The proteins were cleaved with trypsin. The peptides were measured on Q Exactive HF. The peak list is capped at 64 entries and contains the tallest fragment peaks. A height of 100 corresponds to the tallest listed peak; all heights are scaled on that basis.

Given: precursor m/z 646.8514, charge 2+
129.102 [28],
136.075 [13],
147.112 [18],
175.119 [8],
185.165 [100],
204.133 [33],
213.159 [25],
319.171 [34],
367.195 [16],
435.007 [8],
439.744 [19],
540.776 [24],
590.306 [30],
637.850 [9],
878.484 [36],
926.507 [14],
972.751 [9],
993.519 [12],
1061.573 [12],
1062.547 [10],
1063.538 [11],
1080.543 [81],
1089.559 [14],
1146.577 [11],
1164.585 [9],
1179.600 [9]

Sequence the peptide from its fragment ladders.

Precursor record: m/z 646.8514 | charge 2+ | neutral mass 1291.688 Da.

Series: y; read from: C-terminus; start: water plus a proton (19.018):
y1 147.112: +128.094 = K
y2 204.133: +57.021 = G
y3 367.195: +163.062 = Y
y 878.484: +511.289 = residues not identified by this step
y 993.519: +115.035 = D
y 1080.543: +87.024 = S
y 1179.600: +99.057 = V
From the end of the y ladder to the whole peptide (MH+): 113.10 = L/I

The b series is read from the N-terminus and starts from a proton (1.007):
b2 213.159: +212.152 = tentatively L/I + V, order unknown
b 926.507: +713.348 = residues not identified by this step
b 1089.559: +163.052 = Y
b 1146.577: +57.018 = G
How far from the last b ion to MH+ minus water? 128.11 = K

Combined: LVSD<511.289>YGK. These steps give only the mass of each gap. Leu and Ile weigh the same, so both are written L.

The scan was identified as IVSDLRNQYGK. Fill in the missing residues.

511.289: LRNQ, 511.287 by calculation
Peptide mass: 1291.688 Da (calculated).

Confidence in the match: almost certain, 99%
Identified fragments: {"y1-H2O": 129.102, "Imm-Y": 136.075, "y1": 147.112, "a2": 185.165, "y2": 204.133, "b2": 213.159, "y3": 367.195, "y7^2": 439.744, "y9^2": 540.776, "y10^2": 590.306, "prec-H2O^2": 637.850, "y7": 878.484, "b8": 926.507, "y8": 993.519, "a9": 1061.573, "y9-H2O": 1062.547, "y9": 1080.543, "b9": 1089.559, "b10": 1146.577, "y10": 1179.600}